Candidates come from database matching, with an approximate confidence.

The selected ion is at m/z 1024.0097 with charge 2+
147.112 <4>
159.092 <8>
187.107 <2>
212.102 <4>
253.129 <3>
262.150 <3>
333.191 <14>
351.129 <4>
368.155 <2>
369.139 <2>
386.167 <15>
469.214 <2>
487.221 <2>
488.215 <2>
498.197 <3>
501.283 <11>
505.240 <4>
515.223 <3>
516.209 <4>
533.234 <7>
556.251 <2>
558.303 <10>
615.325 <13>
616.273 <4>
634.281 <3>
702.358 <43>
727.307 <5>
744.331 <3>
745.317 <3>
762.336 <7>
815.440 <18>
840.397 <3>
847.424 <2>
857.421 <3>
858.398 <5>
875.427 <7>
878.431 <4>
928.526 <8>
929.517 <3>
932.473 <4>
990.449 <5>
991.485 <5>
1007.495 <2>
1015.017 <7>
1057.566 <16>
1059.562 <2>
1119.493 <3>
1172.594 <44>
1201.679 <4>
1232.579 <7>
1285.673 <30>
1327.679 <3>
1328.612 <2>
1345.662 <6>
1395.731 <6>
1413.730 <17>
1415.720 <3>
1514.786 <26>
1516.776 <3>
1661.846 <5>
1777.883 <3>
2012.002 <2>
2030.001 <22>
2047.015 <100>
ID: (fo)-KNDFTQIDELISGGPAWK (highly likely)
Formula: C92H139N23O30
Theoretical neutral mass: 2046.0058 Da
Error: -0.5 ppm
Intensity explained: 83%
Bonds covered: 14 of 17
Stretches of unproven order: K1-D3, P15-A16
Ions assigned: 147.112 -> y1, 159.092 -> imm W, 212.102 -> int GGP, 253.129 -> b2-H2O, 333.191 -> y2, 368.155 -> b3-H2O, 369.139 -> b3-NH3, 386.167 -> b3, 501.283 -> y4, 505.240 -> a4, 515.223 -> b4-H2O, 516.209 -> b4-NH3, 533.234 -> b4, 558.303 -> y5, 615.325 -> y6, 616.273 -> b5-H2O, 634.281 -> b5, 702.358 -> y7, 744.331 -> b6-H2O, 745.317 -> b6-NH3, 762.336 -> b6, 815.440 -> y8, 847.424 -> a7, 857.421 -> b7-H2O, 858.398 -> b7-NH3, 875.427 -> b7, 928.526 -> y9, 990.449 -> b8, 1057.566 -> y10, 1119.493 -> b9, 1172.594 -> y11, 1232.579 -> b10, 1285.673 -> y12, 1345.662 -> b11, 1395.731 -> y13-H2O, 1413.730 -> y13, 1514.786 -> y14, 1661.846 -> y15, 2047.015 -> p

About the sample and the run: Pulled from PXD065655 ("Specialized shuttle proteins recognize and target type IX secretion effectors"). The sample derives from Flavobacterium johnsoniae. Recorded for this sample: strain: CJ1827 (streptomycin-resistant derivative of ATCC 17061); material: cell lysate; medium: Casitone Yeast Extract (CYE); extract: anti-GFP co-immunoprecipitation after DSSO cross-linking. The enzyme used for digestion was trypsin. The measurements were made on Q Exactive Plus. Charge deconvolution was applied to those fragments whose charge was readable.